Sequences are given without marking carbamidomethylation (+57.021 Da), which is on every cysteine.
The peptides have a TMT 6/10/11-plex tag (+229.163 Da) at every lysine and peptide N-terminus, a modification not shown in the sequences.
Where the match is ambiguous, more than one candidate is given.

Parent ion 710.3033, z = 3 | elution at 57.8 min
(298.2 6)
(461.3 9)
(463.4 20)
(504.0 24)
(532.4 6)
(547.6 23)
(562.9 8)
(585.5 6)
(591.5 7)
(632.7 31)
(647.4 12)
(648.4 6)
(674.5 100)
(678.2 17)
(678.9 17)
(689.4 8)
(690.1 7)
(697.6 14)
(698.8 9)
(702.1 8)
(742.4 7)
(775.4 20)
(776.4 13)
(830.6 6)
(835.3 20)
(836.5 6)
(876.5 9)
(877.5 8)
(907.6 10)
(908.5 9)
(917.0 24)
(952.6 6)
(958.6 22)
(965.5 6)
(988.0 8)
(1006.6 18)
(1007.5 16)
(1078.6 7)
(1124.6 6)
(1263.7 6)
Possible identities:
- CELCDVSCTGADAYAAH, 0.99
Elemental formula: C83[13C]4H134N23[15N]O32S3; Theoretical neutral mass: 2127.8863 Da; Precursor mass error: +0.8 ppm; Share of listed intensity explained: 39%; Backbone bonds with an ion: 9 of 16; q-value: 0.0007; From protein: Zinc finger RNA-binding protein (ZFR, Q96KR1); Termini: one end was not made by the enzyme; Order not shown by the fragments: C1-L3, C4-V6, G10-A11, A15-H17
Explained peaks: 298.2 is y3, 461.3 is y4, 504.0 is b6²⁺, 532.4 is y5, 547.6 is b7²⁺, 632.7 is b3, 647.4 is y6, 648.4 is y6 13C, 678.2 is b9²⁺, 697.6 is b10-H2O²⁺, 775.4 is y8, 776.4 is y8 13C, 876.5 is y9, 907.6 is b5 or b14-H2O²⁺, 1006.6 is b6

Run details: Source organism: Homo sapiens. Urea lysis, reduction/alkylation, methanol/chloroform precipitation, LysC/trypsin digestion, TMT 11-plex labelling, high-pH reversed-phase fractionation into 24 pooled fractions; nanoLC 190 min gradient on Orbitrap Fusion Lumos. The sample: run type: fraction series; strain: Jurkat; material: cells; health: T-cell acute lymphoblastic leukemia cell line; time: 4 hours; tmt channels: vehicle (DMSO) x3, ALV1 1 µM, ALV2 1 µM; fraction: 16. The proteins underwent trypsin digestion. Data were collected with CID fragmentation on Orbitrap Fusion Lumos. Fragment tolerance: 0.5 m/z.